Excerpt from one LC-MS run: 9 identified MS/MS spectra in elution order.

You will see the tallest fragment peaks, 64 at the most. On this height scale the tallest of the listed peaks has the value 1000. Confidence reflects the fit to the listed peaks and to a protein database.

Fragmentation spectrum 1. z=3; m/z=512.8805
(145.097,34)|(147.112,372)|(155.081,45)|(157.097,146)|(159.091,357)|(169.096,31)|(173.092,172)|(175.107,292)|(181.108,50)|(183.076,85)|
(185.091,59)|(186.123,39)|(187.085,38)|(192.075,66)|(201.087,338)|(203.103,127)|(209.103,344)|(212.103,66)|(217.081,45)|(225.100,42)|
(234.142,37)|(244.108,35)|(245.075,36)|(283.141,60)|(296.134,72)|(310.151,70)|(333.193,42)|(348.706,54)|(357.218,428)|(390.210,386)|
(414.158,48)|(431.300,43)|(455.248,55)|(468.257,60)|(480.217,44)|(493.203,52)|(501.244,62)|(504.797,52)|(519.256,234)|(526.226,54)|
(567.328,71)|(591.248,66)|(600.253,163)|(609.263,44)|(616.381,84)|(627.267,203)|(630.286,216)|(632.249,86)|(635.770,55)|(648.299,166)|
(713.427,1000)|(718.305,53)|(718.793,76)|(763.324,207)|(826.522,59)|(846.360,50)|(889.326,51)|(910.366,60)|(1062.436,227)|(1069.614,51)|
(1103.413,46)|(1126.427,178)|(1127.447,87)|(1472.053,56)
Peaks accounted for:
| m/z | ion |
|---|---|
| 145.097 | internal TA-CO |
| 147.112 | y1 |
| 155.081 | internal TA-H2O |
| 159.091 | imm(W) |
| 173.092 | internal TA |
| 175.107 | a2 |
| 181.108 | internal AH-CO |
| 185.091 | b2-H2O |
| 203.103 | b2 |
| 209.103 | internal AH |
| 217.081 | internal SE |
| 225.100 | internal HS |
| 244.108 | internal GW |
| 245.075 | internal DE |
| 296.134 | internal AHS |
| 310.151 | internal TAH |
| 333.193 | y2 |
| 390.210 | y3 |
| 480.217 | b5-H2O |
| 501.244 | y4-H2O |
| 519.256 | y4 |
| 600.253 | y10-CH4SO(2+) |
| 609.263 | b6-H2O |
| 627.267 | b6 |
| 630.286 | y5-H2O |
| 632.249 | y10(2+) |
| 648.299 | y5 |
| 718.305 | y12(2+) |
| 763.324 | y6 |
| 846.360 | y7-CH4SO |
| 889.326 | b8 |
| 910.366 | y7 |
| 1062.436 | y9-CH4SO |
| 1126.427 | y9 |
Ranked matches:
#1 TTAHSEM(+15.99)DEEGWK (confidence 99%)
Mods: oxidation on M7
Observed mass: 1535.620 Da

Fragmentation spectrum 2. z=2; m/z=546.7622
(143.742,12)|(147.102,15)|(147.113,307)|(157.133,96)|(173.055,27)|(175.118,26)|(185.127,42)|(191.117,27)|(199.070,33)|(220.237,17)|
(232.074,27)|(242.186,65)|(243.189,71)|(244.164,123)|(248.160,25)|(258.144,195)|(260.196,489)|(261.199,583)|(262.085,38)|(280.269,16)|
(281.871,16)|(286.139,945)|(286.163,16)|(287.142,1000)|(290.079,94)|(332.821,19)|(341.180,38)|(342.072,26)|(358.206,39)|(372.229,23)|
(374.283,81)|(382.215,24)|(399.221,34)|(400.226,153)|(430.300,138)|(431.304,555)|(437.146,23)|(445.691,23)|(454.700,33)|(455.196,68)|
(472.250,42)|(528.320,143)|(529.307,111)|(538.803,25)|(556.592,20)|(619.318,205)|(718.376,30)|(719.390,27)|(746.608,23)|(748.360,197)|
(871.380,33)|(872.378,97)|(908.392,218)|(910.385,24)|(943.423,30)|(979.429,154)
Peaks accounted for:
| m/z | ion |
|---|---|
| 147.113 | y1 |
| 157.133 | a2 |
| 185.127 | b2 |
| 244.164 | y2 |
| 341.180 | y3-NH3 |
| 358.206 | y3 |
| 437.146 | internal C(+57.02)EF |
| 445.691 | y7-H2O(2+) |
| 454.700 | y7(2+) |
| 472.250 | y4 |
| 619.318 | y5 |
| 748.360 | y6 |
| 908.392 | y7 |
| 979.429 | y8 |
Ranked matches:
#1 IAC(+57.02)EFNNPK (confidence 99%)
Mods: carbamidomethylation on C3
Observed mass: 1091.510 Da

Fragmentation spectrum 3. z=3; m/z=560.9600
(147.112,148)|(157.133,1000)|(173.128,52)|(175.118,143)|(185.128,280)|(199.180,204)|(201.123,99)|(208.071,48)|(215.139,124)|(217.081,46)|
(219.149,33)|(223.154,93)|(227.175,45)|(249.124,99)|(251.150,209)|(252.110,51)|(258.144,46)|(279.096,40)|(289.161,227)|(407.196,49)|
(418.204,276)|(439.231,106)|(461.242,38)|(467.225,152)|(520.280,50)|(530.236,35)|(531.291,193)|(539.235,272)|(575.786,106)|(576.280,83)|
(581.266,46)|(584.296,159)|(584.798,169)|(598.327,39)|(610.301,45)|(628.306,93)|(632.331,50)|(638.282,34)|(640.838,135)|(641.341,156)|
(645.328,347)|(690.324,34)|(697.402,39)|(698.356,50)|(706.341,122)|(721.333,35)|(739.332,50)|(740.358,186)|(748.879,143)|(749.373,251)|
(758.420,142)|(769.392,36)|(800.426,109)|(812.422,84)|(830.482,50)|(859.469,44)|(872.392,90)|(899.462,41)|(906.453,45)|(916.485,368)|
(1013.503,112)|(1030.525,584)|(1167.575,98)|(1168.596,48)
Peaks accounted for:
| m/z | ion |
|---|---|
| 157.133 | a2 |
| 175.118 | y1 |
| 185.128 | b2 |
| 215.139 | internal IT |
| 217.081 | internal TD |
| 223.154 | internal LH-CO |
| 251.150 | internal LH |
| 252.110 | internal HN |
| 289.161 | y2 |
| 418.204 | y3 |
| 467.225 | internal TDLH |
| 531.291 | y4 |
| 575.786 | b11(2+) |
| 584.296 | y10(2+) |
| 584.798 | y10(2+) 13C |
| 628.306 | y5-NH3 |
| 632.331 | b12(2+) |
| 640.838 | y11(2+) |
| 641.341 | y11(2+) 13C |
| 645.328 | y5 |
| 698.356 | y12(2+) |
| 740.358 | y13-NH3(2+) |
| 748.879 | y13(2+) |
| 758.420 | y6 |
| 859.469 | y7 |
| 899.462 | y8-NH3 |
| 916.485 | y8 |
| 1013.503 | y9-NH3 |
| 1030.525 | y9 |
| 1167.575 | y10 |
Ranked matches:
#1 AITDLHNGTLNIENR (confidence 99%)
Mods: none
Observed mass: 1679.858 Da

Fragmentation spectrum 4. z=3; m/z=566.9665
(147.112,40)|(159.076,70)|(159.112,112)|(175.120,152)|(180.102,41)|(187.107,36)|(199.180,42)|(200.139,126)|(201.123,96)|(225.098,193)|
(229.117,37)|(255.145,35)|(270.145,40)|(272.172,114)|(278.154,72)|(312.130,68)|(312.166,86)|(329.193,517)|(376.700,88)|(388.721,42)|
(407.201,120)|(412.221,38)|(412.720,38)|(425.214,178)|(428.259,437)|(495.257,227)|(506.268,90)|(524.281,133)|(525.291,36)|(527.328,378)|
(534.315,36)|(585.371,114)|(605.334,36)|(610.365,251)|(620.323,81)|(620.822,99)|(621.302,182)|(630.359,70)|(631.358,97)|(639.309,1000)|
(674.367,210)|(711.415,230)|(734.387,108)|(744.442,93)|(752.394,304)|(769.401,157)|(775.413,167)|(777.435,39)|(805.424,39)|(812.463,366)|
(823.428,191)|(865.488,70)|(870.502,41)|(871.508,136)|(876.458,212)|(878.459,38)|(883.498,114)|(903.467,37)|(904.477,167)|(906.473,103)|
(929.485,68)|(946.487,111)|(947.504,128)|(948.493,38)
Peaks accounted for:
| m/z | ion |
|---|---|
| 175.120 | y1 |
| 201.123 | internal SI |
| 225.098 | b2 |
| 229.117 | internal DL |
| 255.145 | y2-NH3 |
| 272.172 | y2 |
| 312.130 | b3 |
| 312.166 | y3-NH3 |
| 329.193 | y3 |
| 376.700 | b7(2+) |
| 407.201 | b4-H2O |
| 412.221 | b8(2+) |
| 412.720 | b8(2+) 13C |
| 425.214 | b4 |
| 428.259 | y4 |
| 506.268 | b5-H2O |
| 524.281 | b5 |
| 527.328 | y5 |
| 610.365 | y6-CH4SO |
| 621.302 | b6-H2O |
| 639.309 | b6 |
| 674.367 | y6 |
| 711.415 | y7-CH4SO |
| 734.387 | b7-H2O |
| 752.394 | b7 |
| 775.413 | y7 |
| 805.424 | b8-H2O |
| 812.463 | y8-CH4SO |
| 823.428 | b8 |
| 876.458 | y8 |
| 883.498 | y9-CH4SO |
| 906.473 | b9-H2O |
| 929.485 | y9-H2O |
| 947.504 | y9 |
Ranked matches:
#1 HSSIVDLATTM(+15.99)VVGPR (confidence 99%)
Mods: oxidation on M11
Observed mass: 1697.878 Da

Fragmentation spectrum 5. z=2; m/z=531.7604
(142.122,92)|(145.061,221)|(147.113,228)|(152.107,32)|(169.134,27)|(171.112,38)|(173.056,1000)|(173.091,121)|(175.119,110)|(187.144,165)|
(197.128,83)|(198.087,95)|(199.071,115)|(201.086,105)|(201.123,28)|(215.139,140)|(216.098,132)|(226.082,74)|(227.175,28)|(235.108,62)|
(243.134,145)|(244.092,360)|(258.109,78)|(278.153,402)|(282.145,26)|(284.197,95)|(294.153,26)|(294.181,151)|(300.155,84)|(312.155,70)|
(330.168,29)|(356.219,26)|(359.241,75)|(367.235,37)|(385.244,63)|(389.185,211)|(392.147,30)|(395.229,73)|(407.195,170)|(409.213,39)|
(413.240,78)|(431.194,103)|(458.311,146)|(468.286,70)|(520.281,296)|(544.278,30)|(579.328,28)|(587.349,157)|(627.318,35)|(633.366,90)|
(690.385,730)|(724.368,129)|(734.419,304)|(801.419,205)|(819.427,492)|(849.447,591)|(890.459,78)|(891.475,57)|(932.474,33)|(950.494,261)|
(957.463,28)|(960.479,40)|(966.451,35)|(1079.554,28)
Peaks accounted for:
| m/z | ion |
|---|---|
| 145.061 | a2 |
| 147.113 | y1 |
| 171.112 | internal GL |
| 173.056 | b2 |
| 173.091 | internal AE-CO |
| 201.086 | internal AE |
| 216.098 | a3 |
| 226.082 | b3-H2O |
| 227.175 | internal LL |
| 243.134 | internal LE |
| 244.092 | b3 |
| 258.109 | internal GAE |
| 278.153 | y2 |
| 282.145 | internal EGL-H2O |
| 284.197 | internal GLL |
| 300.155 | internal EGL |
| 356.219 | internal LLE |
| 389.185 | y3-H2O |
| 407.195 | y3 |
| 413.240 | internal EGLL |
| 520.281 | y4 |
| 633.366 | y5 |
| 690.385 | y6 |
| 801.419 | y7-H2O |
| 819.427 | y7 |
| 890.459 | y8 |
Ranked matches:
#1 DGAEGLLEMK (confidence 99%)
Mods: none
Observed mass: 1061.506 Da
Another precursor seems to contribute: LTDFEVLAR, 2+, precursor 532.29. Ions: y1 175.119, b2 215.139, b3 330.168, y3 359.241, y4 458.311, y5 587.349, y6 734.419, y7 849.447, y8 950.494

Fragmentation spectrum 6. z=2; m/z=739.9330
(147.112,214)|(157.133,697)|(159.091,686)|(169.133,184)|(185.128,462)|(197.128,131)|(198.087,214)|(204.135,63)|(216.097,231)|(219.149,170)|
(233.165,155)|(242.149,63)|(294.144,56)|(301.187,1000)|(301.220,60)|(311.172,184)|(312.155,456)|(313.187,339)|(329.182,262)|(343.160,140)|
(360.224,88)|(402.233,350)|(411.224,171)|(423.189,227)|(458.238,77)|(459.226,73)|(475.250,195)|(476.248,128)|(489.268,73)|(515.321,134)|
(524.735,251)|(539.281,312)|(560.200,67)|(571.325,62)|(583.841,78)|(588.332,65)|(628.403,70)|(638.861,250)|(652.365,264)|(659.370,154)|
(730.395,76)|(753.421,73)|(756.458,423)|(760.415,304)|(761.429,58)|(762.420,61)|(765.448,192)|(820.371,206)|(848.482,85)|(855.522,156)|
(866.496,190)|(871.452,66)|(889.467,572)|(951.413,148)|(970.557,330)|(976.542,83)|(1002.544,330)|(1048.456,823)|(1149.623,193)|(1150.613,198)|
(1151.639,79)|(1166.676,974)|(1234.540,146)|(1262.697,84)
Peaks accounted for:
| m/z | ion |
|---|---|
| 147.112 | y1 |
| 157.133 | a2 |
| 185.128 | b2 |
| 204.135 | y2 |
| 242.149 | internal GAI |
| 301.187 | y3 |
| 312.155 | internal PVD |
| 313.187 | b3 |
| 343.160 | internal DVGA |
| 402.233 | y4 |
| 411.224 | internal PVDV |
| 515.321 | y5 |
| 539.281 | internal PVDVGA |
| 583.841 | y12(2+) |
| 628.403 | y6 |
| 638.861 | y13-H2O(2+) |
| 756.458 | y8 |
| 762.420 | b8-H2O |
| 855.522 | y9 |
| 970.557 | y10 |
| 1166.676 | y12 |
Ranked matches:
#1 AIQPVDVGAILTPGK (confidence 99%)
Mods: none
Observed mass: 1477.851 Da
Another precursor seems to contribute: QSLFIETAIDNVK, 2+, precursor 739.40. Ions: b2 216.097, b3 329.182, y3 360.224, y4 475.250, b4 476.248, y5 588.332, y6 659.370, y7 760.415, y8 889.467, y9 1002.544, y11 1262.697

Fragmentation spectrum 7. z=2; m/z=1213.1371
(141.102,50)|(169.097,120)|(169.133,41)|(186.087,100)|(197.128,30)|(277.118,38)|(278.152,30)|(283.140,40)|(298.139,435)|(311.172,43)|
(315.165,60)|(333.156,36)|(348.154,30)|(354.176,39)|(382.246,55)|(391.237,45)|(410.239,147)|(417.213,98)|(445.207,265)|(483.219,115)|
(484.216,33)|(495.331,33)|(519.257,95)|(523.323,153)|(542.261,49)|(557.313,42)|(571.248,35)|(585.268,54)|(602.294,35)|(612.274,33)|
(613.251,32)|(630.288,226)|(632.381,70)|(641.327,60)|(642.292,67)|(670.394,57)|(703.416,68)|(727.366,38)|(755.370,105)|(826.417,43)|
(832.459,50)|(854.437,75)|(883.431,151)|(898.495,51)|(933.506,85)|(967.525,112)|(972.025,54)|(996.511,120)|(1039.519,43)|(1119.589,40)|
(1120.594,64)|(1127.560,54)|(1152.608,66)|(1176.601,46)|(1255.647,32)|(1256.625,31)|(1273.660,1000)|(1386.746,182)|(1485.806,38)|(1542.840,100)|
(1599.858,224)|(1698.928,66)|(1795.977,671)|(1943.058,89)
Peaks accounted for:
| m/z | ion |
|---|---|
| 141.102 | internal PA-CO |
| 169.097 | internal PA |
| 169.133 | internal PV-CO |
| 186.087 | b2 |
| 197.128 | internal PV |
| 277.118 | internal EF |
| 278.152 | y2 |
| 283.140 | b3 |
| 298.139 | internal PAE |
| 311.172 | internal PVGG |
| 348.154 | internal AEF |
| 354.176 | b4 |
| 391.237 | y3 |
| 410.239 | internal PVGGV |
| 445.207 | internal PAEF |
| 483.219 | b5 |
| 523.323 | internal PVGGVI |
| 542.261 | internal PAEFP |
| 571.248 | internal PGWTE |
| 602.294 | a6 |
| 612.274 | b6-H2O |
| 630.288 | b6 |
| 632.381 | y5 |
| 641.327 | internal PAEFPV |
| 642.292 | internal PGWTEA |
| 703.416 | y6 |
| 826.417 | b8 |
| 832.459 | y7 |
| 883.431 | b9 |
| 898.495 | y17(2+) |
| 933.506 | y8 |
| 972.025 | y18(2+) |
| 1039.519 | b11 |
| 1119.589 | y9 |
| 1120.594 | y21(2+) |
| 1152.608 | b12 |
| 1176.601 | y10 |
| 1255.647 | y11-H2O |
| 1256.625 | y11-NH3 |
| 1273.660 | y11 |
| 1386.746 | y12 |
| 1485.806 | y13 |
| 1542.840 | y14 |
| 1599.858 | y15 |
| 1698.928 | y16 |
| 1795.977 | y17 |
| 1943.058 | y18 |
Ranked matches:
#1 GQPAEFPVGGVIPGWTEALQLMK (confidence 99%)
Mods: none
Observed mass: 2424.260 Da

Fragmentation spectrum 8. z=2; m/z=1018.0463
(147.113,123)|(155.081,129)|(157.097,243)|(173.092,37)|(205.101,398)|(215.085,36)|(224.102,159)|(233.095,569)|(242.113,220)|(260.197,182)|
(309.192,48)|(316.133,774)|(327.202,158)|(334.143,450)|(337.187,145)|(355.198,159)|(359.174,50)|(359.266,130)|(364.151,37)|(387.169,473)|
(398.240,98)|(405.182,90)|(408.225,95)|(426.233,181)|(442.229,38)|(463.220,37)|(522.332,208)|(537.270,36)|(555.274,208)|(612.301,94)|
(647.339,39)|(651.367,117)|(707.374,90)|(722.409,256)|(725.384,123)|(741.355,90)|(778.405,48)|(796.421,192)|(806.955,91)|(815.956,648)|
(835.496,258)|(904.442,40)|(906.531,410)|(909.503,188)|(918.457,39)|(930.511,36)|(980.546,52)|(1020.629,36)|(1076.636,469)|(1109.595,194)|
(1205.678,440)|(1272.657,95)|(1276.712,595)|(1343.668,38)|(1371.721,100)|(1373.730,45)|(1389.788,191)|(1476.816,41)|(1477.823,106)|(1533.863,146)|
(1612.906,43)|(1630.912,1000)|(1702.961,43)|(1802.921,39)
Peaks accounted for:
| m/z | ion |
|---|---|
| 147.113 | y1 |
| 155.081 | internal PG |
| 173.092 | internal TA |
| 205.101 | a2 |
| 215.085 | b2-H2O |
| 224.102 | internal PGS-H2O |
| 233.095 | b2 |
| 242.113 | internal PGS |
| 260.197 | y2 |
| 316.133 | b3-H2O |
| 334.143 | b3 |
| 355.198 | internal PGSL |
| 359.266 | y3 |
| 364.151 | internal AEY |
| 387.169 | b4-H2O |
| 405.182 | b4 |
| 426.233 | internal PGSLA |
| 463.220 | internal AEYV |
| 522.332 | y4 |
| 555.274 | internal PGSLAE |
| 651.367 | y5 |
| 722.409 | y6 |
| 741.355 | b8-H2O |
| 806.955 | y16-H2O(2+) |
| 815.956 | y16(2+) |
| 835.496 | y7 |
| 906.531 | y8 |
| 1076.636 | y10 |
| 1205.678 | y11 |
| 1276.712 | y12 |
| 1389.788 | y13 |
| 1476.816 | y14 |
| 1533.863 | y15 |
| 1612.906 | y16-H2O |
| 1630.912 | y16 |
Ranked matches:
#1 TMTAPGSLAEGLALAEYVLK (confidence 99%)
Mods: none
Observed mass: 2034.078 Da

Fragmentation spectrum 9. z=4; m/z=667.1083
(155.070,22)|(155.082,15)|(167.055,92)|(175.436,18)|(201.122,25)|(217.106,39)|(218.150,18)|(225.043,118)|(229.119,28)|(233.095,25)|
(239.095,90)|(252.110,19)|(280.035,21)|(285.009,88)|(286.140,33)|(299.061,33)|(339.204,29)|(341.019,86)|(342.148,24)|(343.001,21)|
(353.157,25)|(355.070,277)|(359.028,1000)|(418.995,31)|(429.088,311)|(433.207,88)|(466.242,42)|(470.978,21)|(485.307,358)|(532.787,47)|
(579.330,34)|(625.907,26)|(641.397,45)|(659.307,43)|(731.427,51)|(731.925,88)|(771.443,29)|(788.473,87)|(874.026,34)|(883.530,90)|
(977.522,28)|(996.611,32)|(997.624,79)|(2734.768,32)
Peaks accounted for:
| m/z | ion |
|---|---|
| 201.122 | y2-NH3 |
| 218.150 | y2 |
| 233.095 | a2 |
| 342.148 | b3-H2O |
| 485.307 | y5 |
| 641.397 | y7 |
| 659.307 | b6 |
| 731.427 | y15(2+) |
| 731.925 | y15(2+) 13C |
| 883.530 | y9 |
| 996.611 | y10 |
Ranked matches:
#1 EMVEGIMMGLLTGGHILLEGVPGLAK (confidence 90%)
Mods: none
Observed mass: 2664.404 Da

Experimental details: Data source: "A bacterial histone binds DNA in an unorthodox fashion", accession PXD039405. The sample: organism: Bdellovibrio bacteriovorus; material: cells; extract: whole cell extract; method: Q Exactive, HCD, 120 min gradient. Protein cleavage by trypsin. Fragmentation = HCD.